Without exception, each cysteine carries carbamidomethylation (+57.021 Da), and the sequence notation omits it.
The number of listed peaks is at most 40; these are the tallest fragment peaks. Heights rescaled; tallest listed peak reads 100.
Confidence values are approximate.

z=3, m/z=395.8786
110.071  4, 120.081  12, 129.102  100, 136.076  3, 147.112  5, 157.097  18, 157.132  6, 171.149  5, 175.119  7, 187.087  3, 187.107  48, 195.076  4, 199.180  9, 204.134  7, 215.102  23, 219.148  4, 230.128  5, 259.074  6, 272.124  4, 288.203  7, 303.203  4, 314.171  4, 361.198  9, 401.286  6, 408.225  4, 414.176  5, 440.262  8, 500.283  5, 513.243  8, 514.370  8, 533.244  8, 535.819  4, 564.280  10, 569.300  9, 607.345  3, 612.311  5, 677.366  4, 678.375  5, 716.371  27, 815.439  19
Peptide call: GVDVVFEHVGK (99%)
Precursor error: -4.2 ppm
Explained intensity: 71%
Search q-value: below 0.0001
Measured neutral mass: 1184.614 Da
Residues the ladder does not order: G1-V2
What each peak is:
110.071,H immonium
120.081,F immonium
129.102,a2
147.112,y1
157.097,b2
187.107,y2-NH3
204.134,y2
215.102,int. VD
272.124,b3
303.203,y3
314.171,int. VDV
408.225,y7 2+
414.176,int. FEH
440.262,y4
513.243,int. VFEH
569.300,y5
716.371,y6
815.439,y7

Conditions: The digestion used trypsin. Mass spectrometer Orbitrap Exploris 480, fragmentation HCD.